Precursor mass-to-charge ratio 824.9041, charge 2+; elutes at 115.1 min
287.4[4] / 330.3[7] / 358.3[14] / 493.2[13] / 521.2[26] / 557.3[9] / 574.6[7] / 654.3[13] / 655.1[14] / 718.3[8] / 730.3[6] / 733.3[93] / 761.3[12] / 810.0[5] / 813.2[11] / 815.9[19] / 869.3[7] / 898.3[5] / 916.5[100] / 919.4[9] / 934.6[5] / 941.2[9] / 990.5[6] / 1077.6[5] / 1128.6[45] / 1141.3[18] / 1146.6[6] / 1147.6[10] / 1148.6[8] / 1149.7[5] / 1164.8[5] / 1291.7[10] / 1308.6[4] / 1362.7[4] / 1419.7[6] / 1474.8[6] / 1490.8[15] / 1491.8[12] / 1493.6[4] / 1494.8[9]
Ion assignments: [(916.5, "y7"), (1128.6, "y9 +PD"), (1291.7, "y10 +Y"), (1362.7, "y11 +A"), (287.4, "b1 +(tmt)-G"), (358.3, "b2 +A"), (521.2, "b3 +Y"), (733.3, "b5 +PD"), (919.4, "b6 +W"), (990.5, "b7 +A"), (1077.6, "b8 +S"), (1164.8, "b9 +S"), (1474.8, "b11 +YF"), (1146.6, "b9-H2O"), (1147.6, "b9-NH3"), (330.3, "a2"), (815.9, "p-H2O(2+)"), (1148.6, "b9-NH3 13C")]
Candidate: (tmt)-GAYPDWASSYFR (confidence 0.99)
PTMs: a TMT 6/10/11-plex tag on the N-terminus; Theoretical neutral mass: 1647.7884 Da; Share of listed intensity explained: 66%; Bond coverage: 9 of 11; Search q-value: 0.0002; Protein: Vacuolar membrane protease (PAPYR_10129, A0ABQ8U994); Taxon: Paratrimastix pyriformis

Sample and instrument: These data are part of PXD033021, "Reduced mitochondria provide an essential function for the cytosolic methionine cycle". The sample material stems from Paratrimastix pyriformis. Conditions of this sample: material: cells; tmt channels: differential centrifugation subcellular fractions (LOPIT). Cleaved with trypsin. Fragmentation: CID; instrument: Orbitrap Fusion. Fragments were measured at unit resolution, so match them within 0.5 m/z.